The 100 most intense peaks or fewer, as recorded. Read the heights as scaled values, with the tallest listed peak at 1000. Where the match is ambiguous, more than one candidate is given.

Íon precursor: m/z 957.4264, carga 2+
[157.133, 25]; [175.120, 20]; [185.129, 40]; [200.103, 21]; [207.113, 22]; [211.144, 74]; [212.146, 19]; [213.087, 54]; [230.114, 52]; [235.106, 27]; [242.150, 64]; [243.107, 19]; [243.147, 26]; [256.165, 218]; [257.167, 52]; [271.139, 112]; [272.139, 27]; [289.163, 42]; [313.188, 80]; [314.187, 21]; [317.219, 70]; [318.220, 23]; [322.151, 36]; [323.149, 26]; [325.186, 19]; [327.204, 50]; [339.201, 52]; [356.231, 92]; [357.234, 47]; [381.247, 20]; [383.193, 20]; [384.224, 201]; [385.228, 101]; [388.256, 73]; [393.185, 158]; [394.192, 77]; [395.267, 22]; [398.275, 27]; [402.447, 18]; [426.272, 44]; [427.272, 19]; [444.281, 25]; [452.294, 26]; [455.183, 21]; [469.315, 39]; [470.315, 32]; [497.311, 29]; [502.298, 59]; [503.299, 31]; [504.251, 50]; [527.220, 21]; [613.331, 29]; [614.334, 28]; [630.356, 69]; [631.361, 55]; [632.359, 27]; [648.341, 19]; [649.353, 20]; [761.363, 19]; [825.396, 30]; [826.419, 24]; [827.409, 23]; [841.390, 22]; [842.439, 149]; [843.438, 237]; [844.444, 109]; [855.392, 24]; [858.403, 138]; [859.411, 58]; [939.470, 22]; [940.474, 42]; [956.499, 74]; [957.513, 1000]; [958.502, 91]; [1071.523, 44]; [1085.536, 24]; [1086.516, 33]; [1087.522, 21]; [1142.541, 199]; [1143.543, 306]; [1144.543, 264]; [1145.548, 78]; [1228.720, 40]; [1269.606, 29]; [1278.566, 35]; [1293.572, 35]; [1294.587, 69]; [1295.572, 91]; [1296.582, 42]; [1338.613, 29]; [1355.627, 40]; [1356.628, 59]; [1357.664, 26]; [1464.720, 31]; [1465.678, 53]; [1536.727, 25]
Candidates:
1. AYFDAM(+15.99)QNVPAADGSNAR - 90%
Modifications: oxidation on M6 | Bond coverage: 7 of 17 | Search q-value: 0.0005 | Source protein: 2-oxoglutarate dehydrogenase E1 component (sucA, Q1LLP7) | Protein positions: 39-56 | Taxon: Cupriavidus metallidurans | Observed mass: 1912.838 Da
What each peak is: y1 +R (175.120), y5 (504.251), y8 +AAD (761.363), y9 +P (858.403), y11 +NV (1071.523), b2 +AY (235.106), b12 (1295.572), y9-NH3 (841.390), y10-H2O (939.470), b12-NH3 (1278.566), a2 (207.113), y9 iso1 (859.411), b12 iso1 (1296.582)

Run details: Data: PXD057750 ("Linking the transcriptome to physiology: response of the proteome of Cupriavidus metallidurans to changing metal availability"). organism=Cupriavidus metallidurans CH34. Experimental condition: medium: Tris-buffered mineral salt medium with sodium gluconate. Digest: trypsin. Instrument: Orbitrap Exploris 480, HCD.